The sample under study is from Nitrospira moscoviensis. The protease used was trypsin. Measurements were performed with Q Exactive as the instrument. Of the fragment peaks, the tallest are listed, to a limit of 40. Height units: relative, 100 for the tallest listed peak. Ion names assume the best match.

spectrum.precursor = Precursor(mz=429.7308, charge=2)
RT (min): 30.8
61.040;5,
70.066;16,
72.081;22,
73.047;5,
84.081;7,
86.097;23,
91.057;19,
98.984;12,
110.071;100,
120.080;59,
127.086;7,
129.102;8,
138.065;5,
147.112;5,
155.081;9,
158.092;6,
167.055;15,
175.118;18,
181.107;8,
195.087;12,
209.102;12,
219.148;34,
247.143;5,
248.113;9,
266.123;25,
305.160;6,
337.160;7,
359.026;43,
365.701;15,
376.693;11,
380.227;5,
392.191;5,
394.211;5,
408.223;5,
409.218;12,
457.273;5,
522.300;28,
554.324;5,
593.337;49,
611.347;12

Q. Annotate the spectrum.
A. 175.118 [y1 +R] | 409.218 [y3 +SF] | 522.300 [y4 +L] | 593.337 [y5 +A] | 365.701 [y6(2+) +H] | 394.211 [y7(2+) +G] | 266.123 [b3 +AGH] | 337.160 [b4 +A] | 158.092 [y1-17] | 305.160 [y2-17] | 392.191 [y3-17] | 248.113 [b3-18] | 181.107 [internal HA-28] | 195.087 [internal GH] | 209.102 [internal HA] | 86.097 [immonium L/I] | 110.071 [immonium H] | 120.080 [immonium F]

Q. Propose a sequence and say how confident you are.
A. AGHALSFR (prob. 0.99)

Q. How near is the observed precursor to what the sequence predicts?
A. With a calculated m/z of 429.7327, the error comes to -4.3 ppm.

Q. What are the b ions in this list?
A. b3 and b4.